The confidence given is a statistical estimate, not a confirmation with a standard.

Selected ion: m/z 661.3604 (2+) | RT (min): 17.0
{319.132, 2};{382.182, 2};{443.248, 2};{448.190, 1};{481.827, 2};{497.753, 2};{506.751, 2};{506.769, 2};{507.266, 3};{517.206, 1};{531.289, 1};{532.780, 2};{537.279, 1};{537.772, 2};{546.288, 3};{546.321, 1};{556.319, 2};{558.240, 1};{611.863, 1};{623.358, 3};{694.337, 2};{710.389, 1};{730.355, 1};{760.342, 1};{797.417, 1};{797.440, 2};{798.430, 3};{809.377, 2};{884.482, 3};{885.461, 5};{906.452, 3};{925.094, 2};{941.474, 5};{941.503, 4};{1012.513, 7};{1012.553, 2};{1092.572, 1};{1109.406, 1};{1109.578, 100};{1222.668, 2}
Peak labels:
y10-H2O++: 497.753
y10++: 506.751
y11-H2O++: 546.288
y5: 623.358
y6: 710.389
y7: 797.417
y9: 941.474
y10: 1012.513
y11: 1109.578
y12: 1222.668
Rank 1: VIPAGSSSSFGK(cam)K (65%) / VIPAGSSSSFGKK(cam) (5%)
The site of the modification is ambiguous.
Neutral mass: 1320.706 Da

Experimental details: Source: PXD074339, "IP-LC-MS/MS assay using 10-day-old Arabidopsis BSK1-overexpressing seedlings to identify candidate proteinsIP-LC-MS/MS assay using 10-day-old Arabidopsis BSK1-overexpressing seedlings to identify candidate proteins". Source organism: Arabidopsis thaliana. Protein cleavage by trypsin. Acquisition details: instrument timsTOF Pro, fragmentation CID.